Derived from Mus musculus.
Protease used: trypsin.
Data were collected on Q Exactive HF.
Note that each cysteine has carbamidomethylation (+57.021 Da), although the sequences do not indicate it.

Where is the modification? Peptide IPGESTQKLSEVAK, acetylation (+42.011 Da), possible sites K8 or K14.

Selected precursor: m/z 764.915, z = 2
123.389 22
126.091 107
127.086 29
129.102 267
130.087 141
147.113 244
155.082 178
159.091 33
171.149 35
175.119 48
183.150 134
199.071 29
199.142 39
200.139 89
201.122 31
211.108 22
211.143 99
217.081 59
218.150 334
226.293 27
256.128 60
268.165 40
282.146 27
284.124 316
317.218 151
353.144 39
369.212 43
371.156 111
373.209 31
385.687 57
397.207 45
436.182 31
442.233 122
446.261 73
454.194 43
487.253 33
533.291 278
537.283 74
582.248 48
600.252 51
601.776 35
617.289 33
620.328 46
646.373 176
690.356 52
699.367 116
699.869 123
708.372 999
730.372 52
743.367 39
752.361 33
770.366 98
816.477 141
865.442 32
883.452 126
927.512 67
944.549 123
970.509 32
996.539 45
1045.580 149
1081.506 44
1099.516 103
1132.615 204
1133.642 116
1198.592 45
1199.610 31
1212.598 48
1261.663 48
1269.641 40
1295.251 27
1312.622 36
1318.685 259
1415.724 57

Modification site K8, peptide IPGESTQK(ac)LSEVAK. The site that agrees with y1 at 147.113, y2 at 218.150 and y5 at 533.291 is K8 and not K14.

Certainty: confident
Annotation: y13(2+) (708.372) | y2 (218.150) | internal PGE (284.124) | y5 (533.291) | y1-H2O (129.102) | y12 (1318.685) | y1 (147.113) | y10 (1132.615) | internal PG (155.082) | y6 (646.373) | y3 (317.218) | y9 (1045.580) | y7 (816.477) | y1-NH3 (130.087) | a2 (183.150) | b8 (883.452) | y13-NH3(2+) (699.869) | y8 (944.549) | b8(2+) (442.233) | y13-H2O(2+) (699.367) | internal PGES (371.156) | imm K(ac)-NH3 (126.091) | b2 (211.143) | y2-H2O (200.139) | y4 (446.261) | y8-NH3 (927.512) | internal ES (217.081) | y13 (1415.724) | y11 (1261.663) | b11 (1212.598) | b9 (996.539) | b4 (397.207) | a4 (369.212) | b3 (268.165) | internal STQK(ac) (487.253) | b8-H2O (865.442) | y2-NH3 (201.122) | internal ES-H2O (199.071) | internal PG-CO (127.086)